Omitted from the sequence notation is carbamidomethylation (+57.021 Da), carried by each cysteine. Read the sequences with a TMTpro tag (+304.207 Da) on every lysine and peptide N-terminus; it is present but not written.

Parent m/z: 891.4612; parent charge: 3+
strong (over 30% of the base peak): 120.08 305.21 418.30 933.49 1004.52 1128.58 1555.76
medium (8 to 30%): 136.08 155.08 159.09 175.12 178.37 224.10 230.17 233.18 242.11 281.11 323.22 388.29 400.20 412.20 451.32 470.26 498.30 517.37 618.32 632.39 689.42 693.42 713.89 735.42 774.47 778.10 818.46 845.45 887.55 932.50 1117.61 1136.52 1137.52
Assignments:
1128.58  y9
1004.52  b7
418.30  b1
933.49  b6
305.21  tag ion
1555.76  y13
517.37  b2
632.39  b3
242.11  int. PGS
159.09  immonium W
412.20  int. PWQ
618.32  y5
175.12  y1
1117.61  b8
845.45  y7
689.42  b4
400.20  y3-18
818.46  b5
155.08  int. PG
224.10  int. PGS-18
Sequence: IVN[Deamidated]GEDAIPGSWPWQVSLQDR, probability 99%
Modified residues: deamidation on N3
Molecular formula: C114[13C]7H183N29[15N]2O37
Share of listed intensity explained: 52%
From protein: Chymotrypsinogen B (Ctrb1, Q9CR35)
Residues: 34-54
Species: Mus musculus
Precursor neutral mass: 2671.362 Da

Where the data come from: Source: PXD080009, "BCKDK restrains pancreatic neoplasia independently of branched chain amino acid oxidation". Sample origin: Mus musculus. Mouse pancreas tissue from a KRAS G12D PanIN model was analysed to study the role of BCKDK and BCKDH complex loss in pancreatic neoplasia. Phosphopeptides were enriched and quantified with TMT 16-plex labelling. Proteolysis: trypsin. Spectra from Orbitrap Fusion Lumos, fragmentation method HCD.